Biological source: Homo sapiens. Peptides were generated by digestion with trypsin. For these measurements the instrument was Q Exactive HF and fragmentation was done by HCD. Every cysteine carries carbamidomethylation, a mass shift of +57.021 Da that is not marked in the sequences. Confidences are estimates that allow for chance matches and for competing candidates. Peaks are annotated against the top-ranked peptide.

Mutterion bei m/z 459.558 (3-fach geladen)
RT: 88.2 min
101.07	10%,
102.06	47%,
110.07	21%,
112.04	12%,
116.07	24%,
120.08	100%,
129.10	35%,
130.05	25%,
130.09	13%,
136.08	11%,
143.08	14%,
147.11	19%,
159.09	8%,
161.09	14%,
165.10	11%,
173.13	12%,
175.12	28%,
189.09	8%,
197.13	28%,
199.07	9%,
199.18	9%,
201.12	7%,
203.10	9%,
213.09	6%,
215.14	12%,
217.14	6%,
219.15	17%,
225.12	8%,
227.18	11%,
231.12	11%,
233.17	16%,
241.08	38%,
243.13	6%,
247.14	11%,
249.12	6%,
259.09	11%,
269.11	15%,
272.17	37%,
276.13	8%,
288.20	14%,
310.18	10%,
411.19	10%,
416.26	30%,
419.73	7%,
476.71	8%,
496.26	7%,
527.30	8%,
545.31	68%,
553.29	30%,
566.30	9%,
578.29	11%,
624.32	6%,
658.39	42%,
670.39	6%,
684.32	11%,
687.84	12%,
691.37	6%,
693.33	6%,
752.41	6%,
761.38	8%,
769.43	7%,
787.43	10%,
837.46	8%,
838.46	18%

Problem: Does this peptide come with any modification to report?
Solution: Yes: cyclisation to pyroglutamate on the N-terminus.

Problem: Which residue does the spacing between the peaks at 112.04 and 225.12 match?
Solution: The gap amounts to 113.08; the matching residue is leucine or isoleucine (L/I) at residue mass 113.08.

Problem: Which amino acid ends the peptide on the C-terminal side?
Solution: R, that is, arginine.

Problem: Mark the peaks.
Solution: 175.12 y1 +R, 553.29 y5, 684.32 y6 +M, 411.19 y7++ +H, 476.71 y8++ +M, 112.04 b1 +[Gln->pyro-Glu]-Q, 225.12 b2 +L, 693.33 b6, 624.32 y11-H2O++, 197.13 a2, 101.07 imm Q, 110.07 imm H

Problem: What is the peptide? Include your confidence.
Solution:
1. [Gln->pyro-Glu]-QLTVMHMPGHSR: 0.99

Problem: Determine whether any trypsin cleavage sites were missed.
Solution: The peptide contains none.

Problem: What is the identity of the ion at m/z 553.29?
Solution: m/z: 553.29 | Ion: y5 | Description: the last 5 residues (PGHSR), charge 1+